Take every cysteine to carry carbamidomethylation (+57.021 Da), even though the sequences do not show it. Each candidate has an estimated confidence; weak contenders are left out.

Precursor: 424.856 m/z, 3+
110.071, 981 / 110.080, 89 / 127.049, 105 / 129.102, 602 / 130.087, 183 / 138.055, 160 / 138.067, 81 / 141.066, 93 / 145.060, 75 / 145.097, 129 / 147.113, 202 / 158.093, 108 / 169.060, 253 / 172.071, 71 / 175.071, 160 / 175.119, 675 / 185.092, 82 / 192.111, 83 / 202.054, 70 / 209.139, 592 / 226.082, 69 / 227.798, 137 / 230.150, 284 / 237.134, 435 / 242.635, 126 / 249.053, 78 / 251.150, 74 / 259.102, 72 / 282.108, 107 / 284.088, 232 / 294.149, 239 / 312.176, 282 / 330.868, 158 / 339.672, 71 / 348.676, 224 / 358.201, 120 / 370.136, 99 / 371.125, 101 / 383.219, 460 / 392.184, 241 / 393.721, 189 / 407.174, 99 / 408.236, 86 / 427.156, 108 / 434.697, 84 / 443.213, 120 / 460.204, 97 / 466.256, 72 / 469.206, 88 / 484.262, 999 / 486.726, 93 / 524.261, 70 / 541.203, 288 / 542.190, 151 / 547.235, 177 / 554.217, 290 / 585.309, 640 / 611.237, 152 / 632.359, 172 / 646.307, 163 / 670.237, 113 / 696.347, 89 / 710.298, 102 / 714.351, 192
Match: QGDSGNETTAHR
ID confidence: firm
PTMs: none
Formula: C48H77N19O22
Calculated mass: 1271.5491 Da
Intensity explained: 53%
Bonds covered: 8 of 11
Order not shown by the fragments: Q1-D3, G5-N6
Identified fragments: 484.262 [y4], 110.071 [imm(H)], 175.119 [y1], 585.309 [y5], 383.219 [y3], 541.203 [b6-H2O], 312.176 [y2], 169.060 [b2-NH3], 284.088 [b3-NH3], 348.676 [y6-H2O++], 714.351 [y6], 542.190 [b6-NH3], 242.635 [y4++], 443.213 [y8++], 670.237 [b7-H2O], 427.156 [b5-H2O], 158.093 [a2], 127.049 [internal SG-H2O], 371.125 [b4-NH3], 370.136 [b4-H2O], 486.726 [y9++], 696.347 [y6-H2O], 434.697 [y8-NH3++], 192.111 [y3++], 145.060 [internal SG], 259.102 [internal SGN], 466.256 [y4-H2O], 172.071 [internal GN]

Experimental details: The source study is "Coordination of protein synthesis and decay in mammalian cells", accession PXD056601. The biological material was derived from Mus musculus. The peptides come from proteins digested with trypsin. Instrument: Orbitrap Exploris 480 (fragmentation by HCD).